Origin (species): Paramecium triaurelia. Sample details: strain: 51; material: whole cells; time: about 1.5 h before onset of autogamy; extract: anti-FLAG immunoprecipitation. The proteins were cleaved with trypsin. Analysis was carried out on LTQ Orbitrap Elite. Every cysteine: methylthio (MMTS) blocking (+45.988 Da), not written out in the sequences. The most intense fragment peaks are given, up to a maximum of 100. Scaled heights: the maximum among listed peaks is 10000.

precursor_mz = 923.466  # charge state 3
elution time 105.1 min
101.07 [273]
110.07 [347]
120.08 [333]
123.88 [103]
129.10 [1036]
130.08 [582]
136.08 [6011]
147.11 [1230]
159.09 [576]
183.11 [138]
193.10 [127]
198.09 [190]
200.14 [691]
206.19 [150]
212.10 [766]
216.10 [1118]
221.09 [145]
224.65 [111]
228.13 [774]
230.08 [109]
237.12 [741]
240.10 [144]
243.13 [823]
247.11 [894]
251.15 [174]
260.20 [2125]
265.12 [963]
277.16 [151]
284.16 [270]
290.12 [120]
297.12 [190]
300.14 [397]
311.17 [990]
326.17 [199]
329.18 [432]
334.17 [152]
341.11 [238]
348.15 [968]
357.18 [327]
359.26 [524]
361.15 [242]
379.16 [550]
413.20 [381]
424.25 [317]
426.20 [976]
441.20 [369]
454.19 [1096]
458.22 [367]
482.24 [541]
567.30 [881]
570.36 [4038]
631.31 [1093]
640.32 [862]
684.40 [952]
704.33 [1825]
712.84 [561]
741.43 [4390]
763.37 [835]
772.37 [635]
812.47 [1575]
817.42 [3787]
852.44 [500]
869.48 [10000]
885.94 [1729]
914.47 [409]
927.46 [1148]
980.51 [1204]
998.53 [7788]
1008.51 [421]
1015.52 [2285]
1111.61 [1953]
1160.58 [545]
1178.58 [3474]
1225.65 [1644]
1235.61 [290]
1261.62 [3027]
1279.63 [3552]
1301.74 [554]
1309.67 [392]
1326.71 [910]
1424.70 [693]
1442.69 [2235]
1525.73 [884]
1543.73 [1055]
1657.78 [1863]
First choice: [Gln->pyro-Glu]-QDGGIIHLPTYTYTNLEGAGNPNVIK (0.99)
Elemental formula: C124H190N32O40
Calculated mass: 2767.3817 Da
Matched intensity: 88%
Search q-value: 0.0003
From protein: Uncharacterized protein (POCTA_138.1.T0090058, A0A8S1SCR8)
Location: 568-593
Residues the ladder does not order: Q1-G4, I6-H7, P22-N23
Identified fragments:
- y(1), 147.11
- y(2), 260.20
- y(3), 359.26
- y(5), 570.36
- y(6), 684.40
- y(7), 741.43
- y(8), 812.47
- y(9), 869.48
- y(10), 998.53
- y(11), 1111.61
- y(12), 1225.65
- y(13), 1326.71
- b(4), 341.11
- b(5), 454.19
- b(7), 704.33
- b(8), 817.42
- b(9), 914.47
- b(10), 1015.52
- b(11), 1178.58
- b(12), 1279.63
- b(12)^2, 640.32
- b(13), 1442.69
- b(14), 1543.73
- b(14)^2, 772.37
- b(15), 1657.78
- b(16)^2, 885.94
- y(10)-18, 980.51
- y(13)-17, 1309.67
- b(11)-18, 1160.58
- b(12)-18, 1261.62
- b(12)-18^2, 631.31
- b(13)-18, 1424.70
- b(13)-18^2, 712.84
- b(14)-18, 1525.73
- b(14)-18^2, 763.37
- a(5), 426.20
- internal TN-18, 198.09
- internal NL-28, 200.14
- internal NP, 212.10
- internal TN, 216.10
- internal NL, 228.13
- internal DGG, 230.08
- internal TY-28, 237.12
- internal TY-18, 247.11
- internal IH, 251.15
- internal TY, 265.12
- internal PNV, 311.17
- internal TNL, 329.18
- internal NLE, 357.18
- internal YTN, 379.16
- internal PNVI, 424.25
- internal TNLE, 458.22
- imm(Q), 101.07
- imm(H), 110.07
- imm(Y), 136.08